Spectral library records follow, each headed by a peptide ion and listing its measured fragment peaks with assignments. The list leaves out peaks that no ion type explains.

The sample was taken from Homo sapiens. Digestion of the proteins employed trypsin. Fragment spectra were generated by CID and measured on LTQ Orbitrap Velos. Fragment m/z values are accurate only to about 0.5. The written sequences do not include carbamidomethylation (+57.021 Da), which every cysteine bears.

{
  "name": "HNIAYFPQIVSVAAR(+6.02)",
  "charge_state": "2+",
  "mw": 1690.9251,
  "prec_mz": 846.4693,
  "Mz": [347.30, 365.22, 436.22, 509.30, 571.25, 599.25, 608.33, 718.41, 729.28, 746.32, 747.37, 929.53, 946.55, 947.53, 1093.61, 1094.58, 1256.66, 1257.68, 1327.69, 1328.67, 1440.81, 1441.75],
  "I": [14, 6, 7, 5, 4, 13, 6, 9, 7, 22, 7, 4, 100, 41, 49, 25, 30, 15, 32, 20, 30, 15],
  "assignment": ["b3-H2O+", "b3+", "b4+", "y5+", "a5+", "b5+", "y6+", "a6+", "b6-NH3+", "b6+", "b6+ 13C", "y9-NH3+", "y9+", "y9+ 13C", "y10+", "y10+ 13C", "y11+", "y11+ 13C", "y12+", "y12+ 13C", "y13+", "y13+ 13C"]
}
Confidence: 99%

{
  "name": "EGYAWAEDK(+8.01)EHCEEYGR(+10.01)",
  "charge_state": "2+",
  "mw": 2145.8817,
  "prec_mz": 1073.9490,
  "Mz": [403.27, 405.27, 534.28, 589.27, 613.37, 660.33, 663.22, 670.83, 770.97, 823.32, 824.40, 864.02, 899.87, 904.40, 960.35, 961.39, 1009.55, 1041.32, 1089.42, 1090.35, 1169.50, 1170.60, 1187.49, 1225.46, 1226.43, 1323.49, 1340.65, 1341.57, 1451.58, 1469.48, 1470.53, 1523.48, 1540.62, 1541.60, 1726.63],
  "I": [7, 15, 15, 29, 7, 27, 13, 8, 19, 43, 12, 25, 14, 8, 100, 47, 17, 7, 32, 20, 19, 8, 13, 86, 25, 8, 47, 18, 13, 23, 21, 8, 60, 27, 14],
  "assignment": ["b4-H2O+", "y3+", "y4+", "b5-H2O+", "y9++", "b6-H2O+", "y5+", "y10++", "y12++", "y6+", "y6+ 13C", "y13++", "y14++", "b8-H2O+", "y7+", "y7+ 13C", "y16++", "b9-NH3+", "y8+", "y8+ 13C", "b10-H2O+", "b10-H2O+ 13C", "b10+", "y9+", "y9+ 13C", "y10-NH3+", "y10+", "y10+ 13C", "y11-H2O+", "y11+", "y11+ 13C", "y12-NH3+", "y12+", "y12+ 13C", "y13+"]
}
Confidence: 99%

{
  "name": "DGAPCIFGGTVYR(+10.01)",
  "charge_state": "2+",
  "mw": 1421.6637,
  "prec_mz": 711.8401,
  "Mz": [581.47, 590.38, 596.26, 605.36, 614.24, 625.89, 662.36, 663.31, 761.32, 809.41, 810.42, 922.52, 923.55, 1179.56, 1180.57],
  "I": [3, 100, 1, 3, 2, 4, 14, 3, 2, 21, 5, 9, 3, 6, 3],
  "assignment": ["y10-H2O++", "y10++", "b6-H2O+", "y5+", "b6+", "y11++", "y6+", "y6+ 13C", "b7+", "y7+", "y7+ 13C", "y8+", "y8+ 13C", "y10+", "y10+ 13C"]
}
Confidence: 99%

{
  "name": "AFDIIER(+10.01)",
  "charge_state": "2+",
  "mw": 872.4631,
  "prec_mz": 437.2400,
  "Mz": [185.14, 191.08, 201.09, 219.09, 314.24, 334.17, 540.28, 541.32, 560.32, 655.33, 656.30],
  "I": [18, 34, 4, 21, 11, 36, 33, 9, 5, 100, 23],
  "assignment": ["y1+", "a2+", "b2-H2O+", "b2+", "y2+", "b3+", "y4+", "y4+ 13C", "b5+", "y5+", "y5+ 13C"]
}
Confidence: 98%

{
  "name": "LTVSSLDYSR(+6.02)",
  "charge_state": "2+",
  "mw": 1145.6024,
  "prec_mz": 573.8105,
  "Mz": [187.17, 197.13, 215.14, 401.36, 431.13, 466.87, 546.21, 547.19, 583.34, 659.26, 660.30, 716.40, 746.34, 747.34, 815.43, 833.34, 834.34, 932.39, 933.41, 1033.47],
  "I": [6, 5, 15, 9, 29, 11, 64, 15, 5, 43, 10, 6, 54, 20, 7, 100, 27, 80, 32, 8],
  "assignment": ["a2+", "b2-H2O+", "b2+", "b4+", "y3+", "y8++", "y4+", "y4+ 13C", "b6-H2O+", "y5+", "y5+ 13C", "b7+", "y6+", "y6+ 13C", "y7-H2O+", "y7+", "y7+ 13C", "y8+", "y8+ 13C", "y9+"]
}
Confidence: 99%

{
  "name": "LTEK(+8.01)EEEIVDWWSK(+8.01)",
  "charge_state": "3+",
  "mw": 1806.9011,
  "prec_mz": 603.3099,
  "Mz": [428.23, 490.79, 614.26, 615.38, 729.30, 730.33, 738.38, 797.51, 827.50, 828.36, 829.37, 848.01, 867.34, 868.40, 980.42, 981.37],
  "I": [10, 15, 39, 11, 100, 38, 9, 50, 14, 66, 25, 19, 59, 21, 48, 19],
  "assignment": ["y3+", "b8++", "y4+", "y4+ 13C", "y5+", "y5+ 13C", "b6+", "y12++", "b13++", "y6+", "y6+ 13C", "y13++", "b7+", "b7+ 13C", "b8+", "b8+ 13C"]
}
Confidence: 99%